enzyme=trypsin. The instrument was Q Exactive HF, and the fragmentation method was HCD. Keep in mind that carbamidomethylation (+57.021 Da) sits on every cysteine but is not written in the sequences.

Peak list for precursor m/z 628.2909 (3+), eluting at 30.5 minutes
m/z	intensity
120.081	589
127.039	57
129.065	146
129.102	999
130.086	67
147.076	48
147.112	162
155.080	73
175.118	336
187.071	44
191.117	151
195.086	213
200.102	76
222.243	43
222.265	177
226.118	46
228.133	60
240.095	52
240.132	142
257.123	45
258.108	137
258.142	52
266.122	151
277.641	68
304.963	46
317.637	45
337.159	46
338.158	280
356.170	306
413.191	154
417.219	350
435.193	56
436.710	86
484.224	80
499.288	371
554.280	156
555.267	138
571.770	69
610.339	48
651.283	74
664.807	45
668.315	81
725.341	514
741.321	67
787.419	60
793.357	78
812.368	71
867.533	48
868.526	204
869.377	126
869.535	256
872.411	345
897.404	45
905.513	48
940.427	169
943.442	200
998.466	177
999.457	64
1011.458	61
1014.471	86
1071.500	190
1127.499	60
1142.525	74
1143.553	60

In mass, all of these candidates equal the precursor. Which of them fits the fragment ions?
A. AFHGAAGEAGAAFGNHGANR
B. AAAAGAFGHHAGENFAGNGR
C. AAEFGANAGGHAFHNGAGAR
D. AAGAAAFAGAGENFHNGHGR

A = AFHGAAGEAGAAFGNHGANR. Matched ions (b and y): 24 for A, 1 for B, 1 for C and 2 for D.

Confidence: high, 99%
Annotation:
120.081 → immonium F
129.065 → internal GA
175.118 → y1
187.071 → internal GE
191.117 → a2
195.086 → internal HG
200.102 → internal GAA
240.095 → internal AGE-H2O
257.123 → internal GAAG
258.108 → internal AGE
266.122 → internal HGA
277.641 → y5++
337.159 → internal HGAA
338.158 → b3-H2O
356.170 → b3
413.191 → b4
417.219 → y4
435.193 → b10++
436.710 → y8++
484.224 → b5
554.280 → y5
555.267 → b6
571.770 → y12++
651.283 → y6-NH3
664.807 → y14++
668.315 → y6
725.341 → y7
741.321 → b8
812.368 → b9
869.377 → b10
872.411 → y8
897.404 → y19-H2O++
940.427 → b11
943.442 → y9
1011.458 → b12
1014.471 → y10
1071.500 → y11
1142.525 → y12